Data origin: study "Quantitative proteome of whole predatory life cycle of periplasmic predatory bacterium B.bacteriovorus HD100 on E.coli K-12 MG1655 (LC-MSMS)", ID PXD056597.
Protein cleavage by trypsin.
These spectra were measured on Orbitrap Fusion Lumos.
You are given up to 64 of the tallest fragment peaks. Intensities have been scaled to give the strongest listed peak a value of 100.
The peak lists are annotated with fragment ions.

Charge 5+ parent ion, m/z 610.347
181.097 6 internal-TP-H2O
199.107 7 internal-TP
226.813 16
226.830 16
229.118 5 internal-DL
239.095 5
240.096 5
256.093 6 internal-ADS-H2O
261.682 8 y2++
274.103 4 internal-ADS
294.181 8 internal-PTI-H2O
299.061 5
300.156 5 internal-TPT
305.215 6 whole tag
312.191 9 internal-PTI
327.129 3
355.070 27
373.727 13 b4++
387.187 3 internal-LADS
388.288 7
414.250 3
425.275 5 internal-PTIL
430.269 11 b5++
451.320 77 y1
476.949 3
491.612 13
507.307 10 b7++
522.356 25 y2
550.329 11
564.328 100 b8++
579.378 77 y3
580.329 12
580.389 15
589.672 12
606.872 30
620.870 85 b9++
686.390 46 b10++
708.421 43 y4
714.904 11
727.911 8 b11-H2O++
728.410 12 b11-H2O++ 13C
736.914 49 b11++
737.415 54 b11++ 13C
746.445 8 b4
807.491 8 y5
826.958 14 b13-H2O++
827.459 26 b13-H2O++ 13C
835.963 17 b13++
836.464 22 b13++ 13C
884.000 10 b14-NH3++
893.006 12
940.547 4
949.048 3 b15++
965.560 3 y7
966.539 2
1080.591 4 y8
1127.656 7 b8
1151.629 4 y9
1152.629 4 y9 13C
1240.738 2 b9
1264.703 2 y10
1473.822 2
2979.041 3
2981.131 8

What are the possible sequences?
[TMTpro]-RLGDLPGNLMTPTILADSAVEGAK[TMTpro], probability 99%

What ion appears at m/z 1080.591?
The signal at m/z 1080.591 corresponds to y8, namely the last 8 residues (DSAVEGAK), charge 1+.

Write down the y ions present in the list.
y1, y2, y3, y4, y5, y7, y8, y9 and y10.

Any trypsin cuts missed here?
Cleavage did not occur after R1; the total is 1.